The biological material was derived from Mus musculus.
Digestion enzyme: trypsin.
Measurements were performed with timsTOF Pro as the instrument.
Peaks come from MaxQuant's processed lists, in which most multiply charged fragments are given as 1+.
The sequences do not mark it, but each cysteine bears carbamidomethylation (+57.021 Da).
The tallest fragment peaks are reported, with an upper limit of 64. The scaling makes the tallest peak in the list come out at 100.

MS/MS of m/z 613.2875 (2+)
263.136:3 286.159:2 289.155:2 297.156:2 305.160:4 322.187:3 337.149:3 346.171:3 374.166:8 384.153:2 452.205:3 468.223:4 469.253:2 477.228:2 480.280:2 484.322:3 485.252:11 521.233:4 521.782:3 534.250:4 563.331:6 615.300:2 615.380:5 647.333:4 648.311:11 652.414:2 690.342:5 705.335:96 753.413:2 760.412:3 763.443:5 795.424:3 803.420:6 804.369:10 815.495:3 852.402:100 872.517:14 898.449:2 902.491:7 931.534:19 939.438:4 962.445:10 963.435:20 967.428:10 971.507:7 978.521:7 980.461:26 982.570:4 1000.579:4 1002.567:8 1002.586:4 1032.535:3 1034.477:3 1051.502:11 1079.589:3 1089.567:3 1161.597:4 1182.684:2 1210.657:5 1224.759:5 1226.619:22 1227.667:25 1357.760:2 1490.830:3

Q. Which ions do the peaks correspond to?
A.
y2 +FR 322.187
y3 +Y 485.252
y4 +Y 648.311
y5 +G 705.335
y6 +F 852.402
y7 +Q 980.461
y8 +A 1051.502
b4 374.166
b5 +F 521.233
y2-17 305.160
y3-17 468.223
y7-17 963.435
y8-17 1034.477
a4 346.171
internal GYY 384.153

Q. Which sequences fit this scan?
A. SSAQFGYYFR
Probability correct: 99%
Next best: none found